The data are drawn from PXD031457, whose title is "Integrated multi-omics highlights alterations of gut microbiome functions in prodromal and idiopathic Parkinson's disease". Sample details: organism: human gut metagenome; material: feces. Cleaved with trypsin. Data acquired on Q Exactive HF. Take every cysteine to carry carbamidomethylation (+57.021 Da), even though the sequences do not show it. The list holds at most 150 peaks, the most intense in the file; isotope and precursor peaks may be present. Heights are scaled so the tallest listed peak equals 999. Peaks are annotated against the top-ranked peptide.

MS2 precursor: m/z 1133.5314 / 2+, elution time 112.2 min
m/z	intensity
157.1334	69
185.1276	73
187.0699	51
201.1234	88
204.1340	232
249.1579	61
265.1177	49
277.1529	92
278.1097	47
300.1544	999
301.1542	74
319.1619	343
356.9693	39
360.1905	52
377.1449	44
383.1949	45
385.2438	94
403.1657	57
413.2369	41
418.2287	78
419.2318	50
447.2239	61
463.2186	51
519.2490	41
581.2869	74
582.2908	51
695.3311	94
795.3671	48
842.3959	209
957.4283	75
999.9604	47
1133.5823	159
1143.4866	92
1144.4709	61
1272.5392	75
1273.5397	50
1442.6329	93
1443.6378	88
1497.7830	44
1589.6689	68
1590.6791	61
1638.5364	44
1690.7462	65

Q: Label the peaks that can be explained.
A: a2+ = 157.1334 | b2+ = 185.1276 | int(AD) = 187.0699 | y2+ = 204.1340 | int(LY-CO) = 249.1579 | int(YT) = 265.1177 | int(LY) = 277.1529 | int(NY) = 278.1097 | b3+ = 300.1544 | y3-H2O+ = 301.1542 | y3+ = 319.1619 | int(DFN) = 377.1449 | a4+ = 385.2438 | b4+ = 413.2369 | y4+ = 418.2287 | int(TFGI) = 419.2318 | int(FGIE) = 447.2239 | int(ADLY) = 463.2186 | y5+ = 581.2869 | y5+ iso1 = 582.2908 | y6+ = 695.3311 | y14++ = 795.3671 | y7+ = 842.3959 | y8+ = 957.4283 | y10+ = 1143.4866 | y10+ iso1 = 1144.4709 | y11+ = 1272.5392 | y11+ iso1 = 1273.5397 | y13+ = 1442.6329 | y13+ iso1 = 1443.6378 | y15+ = 1690.7462

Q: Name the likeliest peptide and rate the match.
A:
1. LADLYTFGIEGEDFNYVDGK [99%]

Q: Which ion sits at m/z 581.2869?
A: The peak at m/z 581.2869 is the ion y5+, which here means the last 5 residues (YVDGK), charge 1+.

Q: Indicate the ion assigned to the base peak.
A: m/z 300.1544 = b3+; the first 3 residues (LAD), charge 1+.

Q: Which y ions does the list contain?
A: y2, y3, y4, y5, y6, y7, y8, y10, y11, y13, y14 and y15.

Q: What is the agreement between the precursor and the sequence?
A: With a calculated m/z of 1133.5311, the error comes to +0.2 ppm.